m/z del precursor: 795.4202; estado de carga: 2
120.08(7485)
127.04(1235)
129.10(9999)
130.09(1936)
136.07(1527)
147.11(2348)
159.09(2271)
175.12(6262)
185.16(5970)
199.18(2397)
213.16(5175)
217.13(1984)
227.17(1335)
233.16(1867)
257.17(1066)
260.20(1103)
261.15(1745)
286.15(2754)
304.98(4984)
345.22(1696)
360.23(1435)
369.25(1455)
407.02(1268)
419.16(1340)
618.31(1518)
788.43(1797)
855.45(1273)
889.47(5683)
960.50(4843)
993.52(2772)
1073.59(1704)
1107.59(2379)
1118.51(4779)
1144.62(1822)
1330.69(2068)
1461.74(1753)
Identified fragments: 175.12 -> y1 | 889.47 -> y9 | 960.50 -> y10 | 159.09 -> imm W | 1330.69 -> y13 | 1144.62 -> y12 | 788.43 -> y8 | 1461.74 -> y14 | 1073.59 -> y11 | 345.22 -> y3 | 618.31 -> y6
Plausible peptides:
  KMWALATGLGSEGIR (confidence 99%)
Modified residues: none
Calculated monoisotopic mass: 1588.8395 Da
Precursor error: -8.6 ppm
Bonds covered: 10 of 14
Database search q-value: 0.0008
Order not fixed by the main ion series: G8-L9, G10-E12, G13-I14

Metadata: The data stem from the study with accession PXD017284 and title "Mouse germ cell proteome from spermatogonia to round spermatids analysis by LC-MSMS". Sample source (organism): Mus musculus. Sample conditions: material: male germ cells; fraction: fraction 5. Proteins were proteolysed with trypsin. Setup: Q Exactive HF, HCD.